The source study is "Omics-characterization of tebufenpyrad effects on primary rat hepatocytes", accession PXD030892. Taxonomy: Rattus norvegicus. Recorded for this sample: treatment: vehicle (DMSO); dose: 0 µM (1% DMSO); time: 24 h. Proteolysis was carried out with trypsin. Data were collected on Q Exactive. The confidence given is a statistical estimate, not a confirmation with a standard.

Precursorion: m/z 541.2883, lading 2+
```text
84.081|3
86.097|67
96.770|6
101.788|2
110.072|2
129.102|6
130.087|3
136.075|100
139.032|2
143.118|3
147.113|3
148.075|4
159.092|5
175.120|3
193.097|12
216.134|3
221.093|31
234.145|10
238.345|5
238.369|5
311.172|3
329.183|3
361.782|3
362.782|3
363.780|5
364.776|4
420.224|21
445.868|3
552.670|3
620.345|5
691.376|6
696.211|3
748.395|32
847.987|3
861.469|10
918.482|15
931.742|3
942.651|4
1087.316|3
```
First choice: YGLGATVWSK
Estimated confidence: near certain, 99%
Lower-ranked matches: none
Formula: C51H76N12O14 | Calculated mass: 1080.5604 Da | Error: +1.5 ppm | Backbone bonds with an ion: 7 of 9 | Protein match: 2-aminomuconic semialdehyde dehydrogenase (Aldh8a1, D3ZXY4) | Protein positions: 417-426 | Species: Rattus norvegicus | Measured neutral mass: 1080.562 Da | Residues the ladder does not order: Y1-G2, T6-V7
Ion assignments: 84.081 imm(K-NH3), 86.097 imm(L/I), 129.102 y1-H2O, 130.087 y1-NH3, 136.075 imm(Y), 147.113 y1, 159.092 imm(W), 193.097 a2, 216.134 y2-H2O, 221.093 b2, 234.145 y2, 329.183 internal-GATV, 420.224 y3, 620.345 y5, 691.376 y6, 748.395 y7, 861.469 y8